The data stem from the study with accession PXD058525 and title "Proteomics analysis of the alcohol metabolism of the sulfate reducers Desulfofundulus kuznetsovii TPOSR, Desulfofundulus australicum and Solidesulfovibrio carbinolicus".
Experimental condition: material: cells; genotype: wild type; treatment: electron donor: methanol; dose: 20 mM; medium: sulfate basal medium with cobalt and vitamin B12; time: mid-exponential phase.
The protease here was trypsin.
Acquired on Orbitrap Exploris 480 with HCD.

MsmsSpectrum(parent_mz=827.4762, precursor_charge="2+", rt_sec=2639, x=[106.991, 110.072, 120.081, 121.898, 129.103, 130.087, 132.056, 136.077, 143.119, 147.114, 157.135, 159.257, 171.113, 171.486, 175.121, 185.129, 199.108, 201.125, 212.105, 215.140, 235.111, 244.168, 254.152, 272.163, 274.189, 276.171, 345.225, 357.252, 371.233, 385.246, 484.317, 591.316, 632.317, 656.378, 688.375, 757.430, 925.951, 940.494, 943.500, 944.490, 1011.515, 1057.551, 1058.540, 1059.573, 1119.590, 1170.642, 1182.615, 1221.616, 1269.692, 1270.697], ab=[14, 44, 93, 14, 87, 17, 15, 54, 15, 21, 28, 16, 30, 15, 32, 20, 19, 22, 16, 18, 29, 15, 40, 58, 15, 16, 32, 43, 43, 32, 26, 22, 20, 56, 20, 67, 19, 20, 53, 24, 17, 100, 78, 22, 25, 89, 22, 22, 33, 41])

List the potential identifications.
ITGLVINWTPVDLGR
Conf.: very strong, 99%

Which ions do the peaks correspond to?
[(175.121, "y1+"), (215.140, "b2+"), (244.168, "a3+"), (254.152, "b3-H2O+"), (272.163, "b3+"), (345.225, "y3+"), (357.252, "a4+"), (371.233, "internal-TGLV"), (385.246, "b4+"), (484.317, "b5+"), (656.378, "y6+"), (757.430, "y7+"), (943.500, "y8+"), (1057.551, "y9+"), (1170.642, "y10+"), (1269.692, "y11+"), (1270.697, "y11+ iso1")]

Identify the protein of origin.
Thiamine thiazole synthase (thi4, A0A1M6K7G9, Desulfofundulus thermosubterraneus), residues 137 to 151.

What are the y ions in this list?
y1, y3, y6, y7, y8, y9, y10 and y11.

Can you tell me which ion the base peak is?
The ion y9+ accounts for m/z 1057.551: the last 9 residues (NWTPVDLGR), charge 1+.